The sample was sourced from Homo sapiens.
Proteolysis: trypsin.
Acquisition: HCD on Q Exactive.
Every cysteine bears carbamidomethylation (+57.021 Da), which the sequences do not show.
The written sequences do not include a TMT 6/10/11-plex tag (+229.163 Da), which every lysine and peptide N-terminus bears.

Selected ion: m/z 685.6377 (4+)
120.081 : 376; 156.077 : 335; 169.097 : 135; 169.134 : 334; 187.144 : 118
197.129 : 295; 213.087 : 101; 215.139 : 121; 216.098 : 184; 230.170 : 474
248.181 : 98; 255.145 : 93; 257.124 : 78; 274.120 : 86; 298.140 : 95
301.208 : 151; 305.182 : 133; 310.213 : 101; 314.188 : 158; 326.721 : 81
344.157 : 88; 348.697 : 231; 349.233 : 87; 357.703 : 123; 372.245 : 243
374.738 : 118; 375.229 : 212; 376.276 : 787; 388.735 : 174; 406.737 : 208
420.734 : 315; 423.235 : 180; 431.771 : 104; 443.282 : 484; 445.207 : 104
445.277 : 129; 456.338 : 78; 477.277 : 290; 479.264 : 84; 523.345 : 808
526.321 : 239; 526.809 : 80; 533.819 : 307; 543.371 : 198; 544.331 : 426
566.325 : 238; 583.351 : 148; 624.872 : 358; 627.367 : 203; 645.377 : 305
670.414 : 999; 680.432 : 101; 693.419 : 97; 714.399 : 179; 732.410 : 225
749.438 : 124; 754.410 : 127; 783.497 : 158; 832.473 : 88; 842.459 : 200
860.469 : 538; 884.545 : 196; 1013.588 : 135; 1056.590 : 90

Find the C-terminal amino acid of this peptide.
That is lysine (K).

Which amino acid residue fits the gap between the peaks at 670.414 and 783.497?
Measured gap 113.083 versus residue mass 113.084: a match to leucine or isoleucine (L/I).

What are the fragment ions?
y1 +K (376.28), y2 +F (523.35), y3 +F (670.41), y4 +I (783.50), y5 +T (884.55), y6 +E (1013.59), b1 +A (301.21), b2 +A (372.25), b3 +A (443.28), b4 +T (544.33), b5 +T (645.38), b6 +S (732.41), b7 +Q (860.47), b9 +PV (1056.59), b4-18 (526.32), b5-18 (627.37), b6-18 (714.40), b7-18 (842.46), a7 (832.47), int(PV-28) (169.13), int(LT-28) (187.14), int(PV) (197.13), int(LT) (215.14), int(SQ) (216.10), int(QQ) (257.12), int(PVL) (310.21), int(SQQ) (344.16), int(TSQQ) (445.21), immonium F (120.08), cleaved tag (230.17)

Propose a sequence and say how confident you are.
AAATTSQPVLTSQQIETIFFK [0.99]

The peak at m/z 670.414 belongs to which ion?
Identity of m/z 670.414: y3 - the last 3 residues (FFK), charge 1+.

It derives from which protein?
Breakpoint cluster region protein (BCR, P11274), residues 529 to 549.

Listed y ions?
y1, y2, y3, y4, y5 and y6.